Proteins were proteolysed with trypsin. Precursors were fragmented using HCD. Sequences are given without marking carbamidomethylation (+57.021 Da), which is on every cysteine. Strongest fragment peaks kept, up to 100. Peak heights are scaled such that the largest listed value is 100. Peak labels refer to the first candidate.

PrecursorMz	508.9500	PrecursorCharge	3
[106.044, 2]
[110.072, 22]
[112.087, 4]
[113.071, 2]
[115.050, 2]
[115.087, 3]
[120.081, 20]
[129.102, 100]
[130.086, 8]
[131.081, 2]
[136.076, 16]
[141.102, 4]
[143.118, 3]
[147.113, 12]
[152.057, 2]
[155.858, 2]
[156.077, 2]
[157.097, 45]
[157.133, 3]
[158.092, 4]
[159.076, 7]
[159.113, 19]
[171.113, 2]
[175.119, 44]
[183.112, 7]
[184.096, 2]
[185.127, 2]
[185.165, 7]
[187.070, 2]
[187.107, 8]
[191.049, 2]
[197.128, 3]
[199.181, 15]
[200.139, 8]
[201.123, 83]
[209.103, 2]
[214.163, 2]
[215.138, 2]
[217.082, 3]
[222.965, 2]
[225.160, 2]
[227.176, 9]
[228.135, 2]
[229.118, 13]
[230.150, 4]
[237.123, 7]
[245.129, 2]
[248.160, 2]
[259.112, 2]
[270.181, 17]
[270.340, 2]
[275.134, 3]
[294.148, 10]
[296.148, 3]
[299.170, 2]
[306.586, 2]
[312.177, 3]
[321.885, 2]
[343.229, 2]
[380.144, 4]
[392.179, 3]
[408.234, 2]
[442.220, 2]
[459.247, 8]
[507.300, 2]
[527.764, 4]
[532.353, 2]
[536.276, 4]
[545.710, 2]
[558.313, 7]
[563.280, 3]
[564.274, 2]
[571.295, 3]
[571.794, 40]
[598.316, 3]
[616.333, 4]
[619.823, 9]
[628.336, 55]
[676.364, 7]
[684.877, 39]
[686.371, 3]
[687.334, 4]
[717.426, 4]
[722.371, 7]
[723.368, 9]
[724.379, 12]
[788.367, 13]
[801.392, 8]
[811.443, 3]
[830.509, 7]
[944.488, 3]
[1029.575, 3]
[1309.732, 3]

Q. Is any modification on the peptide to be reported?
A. Yes, carbamylation on the N-terminus.

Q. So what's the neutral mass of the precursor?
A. The value is 1523.828 Da, the product of (m/z − 1.00728) and 3.

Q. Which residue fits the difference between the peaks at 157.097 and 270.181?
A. Observed difference: 113.084. Matching residue: leucine or isoleucine (L/I). Residue mass: 113.084.

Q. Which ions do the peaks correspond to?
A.
ion	m/z
y1	175.119
y2	312.177
y3	459.247
y4	558.313
y6	801.392
y8²⁺	536.276
y9²⁺	571.794
y10²⁺	628.336
y11²⁺	684.877
b1	157.097
b2	270.181
y1-NH3	158.092
y3-NH3	442.220
y8-NH3²⁺	527.764
y9-NH3²⁺	563.280
y10-NH3²⁺	619.823
y11-NH3²⁺	676.364
a1	129.102
int(LA-CO)	157.133
int(LA)	185.127
int(LL-CO)	199.181
int(EV-CO)	201.123
int(LL)	227.176
int(EV)	229.118
int(LAN)	299.170
Imm-H	110.072
Imm-R-NH3	112.087
Imm-F	120.081

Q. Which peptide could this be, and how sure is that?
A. (carb)-ILLANRNEVFHR, 0.99

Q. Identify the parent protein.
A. Glutaryl-CoA dehydrogenase, mitochondrial (GCDH, Q92947), residues 83 to 94.

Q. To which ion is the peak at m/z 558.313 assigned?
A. Peak at m/z 558.313, assigned y4: the last 4 residues (VFHR), charge 1+.

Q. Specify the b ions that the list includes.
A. b1 and b2.

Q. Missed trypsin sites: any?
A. After R6; 1 in total.